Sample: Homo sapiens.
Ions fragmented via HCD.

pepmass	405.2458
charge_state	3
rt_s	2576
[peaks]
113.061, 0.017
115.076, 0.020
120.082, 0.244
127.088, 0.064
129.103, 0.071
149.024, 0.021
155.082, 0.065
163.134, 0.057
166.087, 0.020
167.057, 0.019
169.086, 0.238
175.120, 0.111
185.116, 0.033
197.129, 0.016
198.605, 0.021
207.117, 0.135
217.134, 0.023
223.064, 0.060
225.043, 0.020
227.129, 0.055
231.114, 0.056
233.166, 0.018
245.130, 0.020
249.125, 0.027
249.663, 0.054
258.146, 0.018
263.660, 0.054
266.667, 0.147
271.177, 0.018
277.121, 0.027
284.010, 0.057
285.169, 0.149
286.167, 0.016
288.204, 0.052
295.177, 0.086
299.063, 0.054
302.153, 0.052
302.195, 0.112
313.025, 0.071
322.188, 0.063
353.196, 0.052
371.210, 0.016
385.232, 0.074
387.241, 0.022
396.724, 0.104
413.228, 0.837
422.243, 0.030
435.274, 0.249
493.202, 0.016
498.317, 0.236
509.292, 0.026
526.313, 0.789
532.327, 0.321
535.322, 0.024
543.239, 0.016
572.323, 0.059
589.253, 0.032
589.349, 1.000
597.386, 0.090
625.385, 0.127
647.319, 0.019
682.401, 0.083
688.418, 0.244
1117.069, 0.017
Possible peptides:
#1 RQQLVGPFLR 0.99
Modifications: none
Precursor mass error: +5.3 ppm
Matched intensity: 77%
From protein: Dead end protein homolog 1 (DND1, Q8IYX4)
Protein positions: 225-234
Precursor neutral mass: 1212.716 Da
Residues whose order the peaks leave open: R1-Q2
Assigned peaks: 120.08 -> immonium F; 127.09 -> internal GP-CO; 155.08 -> internal GP; 175.12 -> y(1); 198.61 -> b(3)-NH3++; 207.12 -> b(3)++; 217.13 -> internal PF-CO; 245.13 -> internal PF; 263.66 -> b(4)++; 266.67 -> y(4)++; 271.18 -> y(2)-NH3; 285.17 -> b(2); 288.20 -> y(2); 295.18 -> y(5)++; 302.15 -> internal GPF; 385.23 -> a(3); 413.23 -> b(3); 435.27 -> y(3); 498.32 -> a(4); 526.31 -> b(4); 532.33 -> y(4); 572.32 -> y(5)-NH3; 589.35 -> y(5); 597.39 -> a(5); 625.39 -> b(5); 682.40 -> b(6); 688.42 -> y(6)